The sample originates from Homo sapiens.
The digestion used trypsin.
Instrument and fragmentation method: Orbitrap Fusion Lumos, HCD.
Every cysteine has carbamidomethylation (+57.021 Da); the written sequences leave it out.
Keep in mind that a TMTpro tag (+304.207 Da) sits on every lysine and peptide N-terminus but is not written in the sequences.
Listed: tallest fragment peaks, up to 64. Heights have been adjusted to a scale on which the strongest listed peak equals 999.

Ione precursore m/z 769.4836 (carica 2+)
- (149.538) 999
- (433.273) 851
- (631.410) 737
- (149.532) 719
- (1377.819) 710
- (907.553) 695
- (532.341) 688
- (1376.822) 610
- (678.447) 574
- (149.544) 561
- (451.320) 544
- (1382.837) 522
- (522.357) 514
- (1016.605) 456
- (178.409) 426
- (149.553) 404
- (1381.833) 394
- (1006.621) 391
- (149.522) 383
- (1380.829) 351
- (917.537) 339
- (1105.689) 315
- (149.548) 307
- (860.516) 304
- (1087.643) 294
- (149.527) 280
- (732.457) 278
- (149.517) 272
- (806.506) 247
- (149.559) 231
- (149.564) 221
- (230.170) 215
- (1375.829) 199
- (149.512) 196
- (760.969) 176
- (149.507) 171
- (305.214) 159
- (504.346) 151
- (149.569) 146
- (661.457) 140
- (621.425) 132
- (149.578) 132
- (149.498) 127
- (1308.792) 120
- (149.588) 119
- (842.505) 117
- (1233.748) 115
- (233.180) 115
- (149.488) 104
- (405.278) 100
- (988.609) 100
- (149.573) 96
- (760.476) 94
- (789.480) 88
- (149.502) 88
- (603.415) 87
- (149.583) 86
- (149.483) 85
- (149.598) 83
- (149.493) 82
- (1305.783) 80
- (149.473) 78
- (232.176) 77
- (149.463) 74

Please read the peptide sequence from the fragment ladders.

Converting the precursor at m/z 769.4836 (2+) to neutral mass gives 1536.953 Da.

y ions, from the C-terminus, starting at water plus a proton (19.018):
y1 451.320: +432.302 = K(+304.21)
y2 522.357: +71.037 = A
y3 621.425: +99.068 = V
y4 678.447: +57.022 = G
y5 806.506: +128.059 = Q
y6 907.553: +101.047 = T
y7 1006.621: +99.068 = V
y8 1105.689: +99.068 = V
Gap between the last y ion and the whole peptide (MH+): 432.27 = Q with the terminal +304.21

b ions read from the N-terminal end; the starting point is a proton (1.007):
b1 433.273: +432.266 = Q with the terminal +304.21
b2 532.341: +99.068 = V
b3 631.410: +99.069 = V
b4 732.457: +101.047 = T
b5 860.516: +128.059 = Q
b6 917.537: +57.021 = G
b7 1016.605: +99.068 = V
b8 1087.643: +71.038 = A
The whole peptide (MH+ - H2O) lies 432.31 above the last b ion, matching K(+304.21)

For the matched peptide, QVVTQGVAK, the calculated mass is 1536.948 Da.

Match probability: 99%
Ions assigned:
| m/z | ion |
|---|---|
| 305.214 | tag ion |
| 405.278 | a_1 |
| 433.273 | b_1 |
| 451.320 | y_1 |
| 504.346 | a_2 |
| 522.357 | y_2 |
| 532.341 | b_2 |
| 603.415 | a_3 |
| 621.425 | y_3 |
| 631.410 | b_3 |
| 678.447 | y_4 |
| 732.457 | b_4 |
| 760.476 | precursor-18^2+ |
| 760.969 | precursor-17^2+ |
| 789.480 | y_5-17 |
| 806.506 | y_5 |
| 842.505 | b_5-18 |
| 860.516 | b_5 |
| 907.553 | y_6 |
| 917.537 | b_6 |
| 988.609 | y_7-18 |
| 1006.621 | y_7 |
| 1016.605 | b_7 |
| 1087.643 | b_8 |
| 1105.689 | y_8 |